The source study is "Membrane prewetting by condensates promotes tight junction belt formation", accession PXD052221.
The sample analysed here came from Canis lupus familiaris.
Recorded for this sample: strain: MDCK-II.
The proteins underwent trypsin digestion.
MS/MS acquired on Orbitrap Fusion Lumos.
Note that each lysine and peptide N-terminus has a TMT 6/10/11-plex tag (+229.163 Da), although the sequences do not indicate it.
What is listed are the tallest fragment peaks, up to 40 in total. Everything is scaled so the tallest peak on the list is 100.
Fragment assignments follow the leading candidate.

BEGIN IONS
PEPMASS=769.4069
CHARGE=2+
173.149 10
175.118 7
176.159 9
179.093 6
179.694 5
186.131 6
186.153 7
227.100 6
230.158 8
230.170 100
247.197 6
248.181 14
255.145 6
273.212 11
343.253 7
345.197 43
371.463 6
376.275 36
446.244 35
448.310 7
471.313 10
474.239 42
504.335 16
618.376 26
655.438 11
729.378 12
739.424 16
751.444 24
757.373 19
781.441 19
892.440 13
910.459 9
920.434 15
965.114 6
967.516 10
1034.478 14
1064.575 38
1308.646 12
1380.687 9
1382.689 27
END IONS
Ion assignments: 376.275 y1, 504.335 y2, 618.376 y3, 781.441 y4, 967.516 y5, 1064.575 y6, 345.197 b1, 474.239 b2, 757.373 b4, 920.434 b5, 1034.478 b6, 446.244 a2, 729.378 a4, 892.440 a5, 230.170 cleaved tag
Possible sequences: {"DEPWYNQK": "confident, 99%"}
Mods: only the fixed ones
Chemical formula: C65[13C]8H106N14[15N]2O20
Precursor mass error: +0.9 ppm
Share of listed intensity explained: 64%
Bonds covered: 7 of 7
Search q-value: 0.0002
Neutral mass: 1536.799 Da
Order not shown by the fragments: none